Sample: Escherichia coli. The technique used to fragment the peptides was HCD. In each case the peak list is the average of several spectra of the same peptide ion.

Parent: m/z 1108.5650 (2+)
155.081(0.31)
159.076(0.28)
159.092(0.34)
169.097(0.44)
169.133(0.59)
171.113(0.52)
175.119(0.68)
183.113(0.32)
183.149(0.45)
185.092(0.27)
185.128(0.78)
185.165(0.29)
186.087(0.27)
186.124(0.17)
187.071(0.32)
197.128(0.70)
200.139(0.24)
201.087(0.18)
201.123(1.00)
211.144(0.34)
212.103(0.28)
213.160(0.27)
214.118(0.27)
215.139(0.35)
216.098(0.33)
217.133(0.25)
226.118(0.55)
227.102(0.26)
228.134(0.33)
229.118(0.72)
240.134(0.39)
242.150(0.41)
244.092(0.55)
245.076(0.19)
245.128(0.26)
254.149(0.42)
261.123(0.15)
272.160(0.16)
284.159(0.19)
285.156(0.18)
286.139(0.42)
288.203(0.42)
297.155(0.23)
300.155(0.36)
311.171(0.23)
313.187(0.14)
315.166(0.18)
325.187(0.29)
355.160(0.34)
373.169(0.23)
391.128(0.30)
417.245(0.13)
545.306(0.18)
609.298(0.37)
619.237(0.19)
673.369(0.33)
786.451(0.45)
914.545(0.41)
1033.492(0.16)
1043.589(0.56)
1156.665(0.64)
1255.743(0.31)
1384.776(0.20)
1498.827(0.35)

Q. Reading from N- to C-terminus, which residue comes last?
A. R (arginine).

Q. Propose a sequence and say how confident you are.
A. DLGSMDVNEVIEKLQQEIR (99%)

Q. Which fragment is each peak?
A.
175.12	y1
288.20	y2
417.25	y3
545.31	y4
673.37	y5
786.45	y6
914.55	y7
1043.59	y8
1156.67	y9
1255.74	y10
1384.78	y11
1498.83	y12
229.12	b2
286.14	b3
373.17	b4
619.24	b6
355.16	b4-H2O
201.12	a2
391.13	int GSMD

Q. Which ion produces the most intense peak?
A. Peak m/z 201.123 -> a2: the first 2 residues (DL), charge 1+, minus CO.

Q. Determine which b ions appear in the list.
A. b2, b3, b4 and b6.

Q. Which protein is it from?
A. Threonine--tRNA ligase (thrS, P0A8M3), residues 615 to 633.

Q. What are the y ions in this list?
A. y1, y2, y3, y4, y5, y6, y7, y8, y9, y10, y11 and y12.